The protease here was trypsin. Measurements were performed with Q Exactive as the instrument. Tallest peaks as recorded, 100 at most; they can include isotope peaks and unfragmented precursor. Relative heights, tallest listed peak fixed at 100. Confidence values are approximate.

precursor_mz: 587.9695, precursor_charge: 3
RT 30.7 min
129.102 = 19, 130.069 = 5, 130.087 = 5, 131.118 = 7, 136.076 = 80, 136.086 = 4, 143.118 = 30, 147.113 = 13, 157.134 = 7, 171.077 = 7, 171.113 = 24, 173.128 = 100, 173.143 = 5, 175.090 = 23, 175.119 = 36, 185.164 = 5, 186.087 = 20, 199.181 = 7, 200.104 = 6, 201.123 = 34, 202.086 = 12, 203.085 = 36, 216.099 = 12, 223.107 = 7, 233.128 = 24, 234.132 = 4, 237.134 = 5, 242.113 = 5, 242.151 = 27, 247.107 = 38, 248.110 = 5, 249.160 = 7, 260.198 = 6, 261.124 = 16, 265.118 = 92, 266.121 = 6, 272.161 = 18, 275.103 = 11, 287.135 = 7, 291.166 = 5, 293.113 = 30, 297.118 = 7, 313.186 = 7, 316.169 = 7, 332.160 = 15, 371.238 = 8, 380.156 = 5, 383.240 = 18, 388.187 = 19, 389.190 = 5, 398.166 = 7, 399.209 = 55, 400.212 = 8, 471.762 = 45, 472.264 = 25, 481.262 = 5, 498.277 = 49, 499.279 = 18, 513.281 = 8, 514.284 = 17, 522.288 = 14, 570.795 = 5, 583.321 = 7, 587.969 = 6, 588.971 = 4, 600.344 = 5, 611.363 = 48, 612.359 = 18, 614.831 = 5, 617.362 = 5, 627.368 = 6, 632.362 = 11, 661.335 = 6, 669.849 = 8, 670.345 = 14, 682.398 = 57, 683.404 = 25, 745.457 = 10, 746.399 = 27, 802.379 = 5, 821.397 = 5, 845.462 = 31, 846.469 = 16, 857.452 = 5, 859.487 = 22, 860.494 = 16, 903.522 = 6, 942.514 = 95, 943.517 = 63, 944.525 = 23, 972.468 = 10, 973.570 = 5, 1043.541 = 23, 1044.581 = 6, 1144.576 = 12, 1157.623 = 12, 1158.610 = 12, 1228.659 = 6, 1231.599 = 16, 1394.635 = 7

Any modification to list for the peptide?
Nope.

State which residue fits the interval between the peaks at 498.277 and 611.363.
The spacing comes out at 113.086. That corresponds to leucine or isoleucine (L/I), residue mass 113.084.

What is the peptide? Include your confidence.
EYLQANTPYALVSHR
Estimated probability: 0.99

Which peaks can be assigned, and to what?
y8 942.514
a2 265.118
imm(Y) 136.076
y8 isotope 943.517
y6 682.398
y3 399.209
y4 498.277
y5 611.363
y8^2+ 471.762
y1 175.119
y7 845.462
b2 293.113
internal LQ 242.151
y8^2+ isotope 472.264
y6 isotope 683.404
internal PY-28 233.128
y8 2nd isotope 944.525
internal AN 186.087
b3-18 388.187
y4 isotope 499.279
internal PY 261.124
y7 isotope 846.469
internal PYA 332.160
y9^2+ 522.288
y12-17^2+ 670.345
internal NT 216.099
y10 1157.623
b2-18 275.103
y3 isotope 400.212
y9-18^2+ 513.281
y12-18^2+ 669.849
internal ANT 287.135
internal LQA 313.186
y11 1228.659
a2 isotope 266.121
internal QA 200.104
p^3+ 587.969
y11^2+ 614.831
b7-18 802.379
b3-18 isotope 389.190
y10-17^2+ 570.795
internal PY-28 isotope 234.132
Further peaks fit a co-eluting peptide: TVAVYSTADTELMHVK (3+, m/z 588.97): y1 147.113, b2 201.123, b3 272.161, y3 383.240, y4 514.284, y5 627.368, y7 857.452, y11 1231.599